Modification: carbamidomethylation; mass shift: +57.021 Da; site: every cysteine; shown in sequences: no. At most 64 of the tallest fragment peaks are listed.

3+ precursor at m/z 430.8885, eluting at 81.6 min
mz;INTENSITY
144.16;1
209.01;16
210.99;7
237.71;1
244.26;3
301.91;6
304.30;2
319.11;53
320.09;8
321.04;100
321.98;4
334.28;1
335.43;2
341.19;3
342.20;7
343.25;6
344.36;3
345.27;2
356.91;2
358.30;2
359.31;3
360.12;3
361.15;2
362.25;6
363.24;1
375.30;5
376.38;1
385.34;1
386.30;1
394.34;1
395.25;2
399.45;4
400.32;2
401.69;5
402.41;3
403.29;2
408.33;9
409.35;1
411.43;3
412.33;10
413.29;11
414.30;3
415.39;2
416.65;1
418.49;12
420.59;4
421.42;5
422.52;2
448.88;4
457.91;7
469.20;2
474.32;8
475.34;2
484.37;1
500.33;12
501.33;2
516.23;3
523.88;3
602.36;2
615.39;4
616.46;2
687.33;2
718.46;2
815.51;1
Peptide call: (+42.01)-M(+15.99)ERVNETVVR
Match confidence: 45%
Peak annotations:
  474.32 y4
  359.31 y6++
  319.11 b2
  500.33 b8-H2O++

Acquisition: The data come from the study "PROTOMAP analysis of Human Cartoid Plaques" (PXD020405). Taxon: Homo sapiens. The sample: material: carotid atherosclerotic plaque tissue; clinical group: carotid atherosclerosis; method: SDS-PAGE in-gel tryptic digest, label-free LC-MS/MS; fraction: gel band 21. Protease for the digest: trypsin. Fragmentation = CID. Fragment tolerance: 0.5 m/z.